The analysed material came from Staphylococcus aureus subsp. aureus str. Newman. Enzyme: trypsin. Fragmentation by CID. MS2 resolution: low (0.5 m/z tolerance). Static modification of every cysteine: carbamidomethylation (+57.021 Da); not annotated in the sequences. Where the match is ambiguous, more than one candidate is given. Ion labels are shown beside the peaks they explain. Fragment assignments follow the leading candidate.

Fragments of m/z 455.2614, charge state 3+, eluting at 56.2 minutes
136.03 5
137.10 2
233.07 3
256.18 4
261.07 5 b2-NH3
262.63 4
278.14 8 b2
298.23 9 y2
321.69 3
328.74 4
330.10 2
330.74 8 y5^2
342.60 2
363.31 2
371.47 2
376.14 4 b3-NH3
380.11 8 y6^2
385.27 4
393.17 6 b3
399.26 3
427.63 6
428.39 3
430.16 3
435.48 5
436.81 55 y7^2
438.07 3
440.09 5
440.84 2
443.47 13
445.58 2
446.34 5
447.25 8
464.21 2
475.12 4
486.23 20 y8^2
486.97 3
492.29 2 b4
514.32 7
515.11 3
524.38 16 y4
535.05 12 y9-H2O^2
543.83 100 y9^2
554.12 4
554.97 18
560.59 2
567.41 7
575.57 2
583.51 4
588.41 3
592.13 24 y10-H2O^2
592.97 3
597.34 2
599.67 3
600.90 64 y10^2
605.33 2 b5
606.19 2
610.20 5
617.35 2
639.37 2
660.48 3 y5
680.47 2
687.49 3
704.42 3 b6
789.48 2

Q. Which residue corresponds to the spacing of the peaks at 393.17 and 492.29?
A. They sit 99.12 apart, and that matches valine (V) (residue mass 99.07).

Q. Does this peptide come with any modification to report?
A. Yes, modified as follows: a heavy SILAC label on K7 and a heavy SILAC label on R11.

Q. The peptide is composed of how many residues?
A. Its length is 11 residues.

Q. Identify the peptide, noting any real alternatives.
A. YNDVLVK(+8.01)PEIR(+10.01) (99%)

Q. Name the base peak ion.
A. The peak at m/z 543.83 is y9^2: the last 9 residues (DVLVKPEIR), charge 2+.

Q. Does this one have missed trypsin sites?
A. Zero missed sites.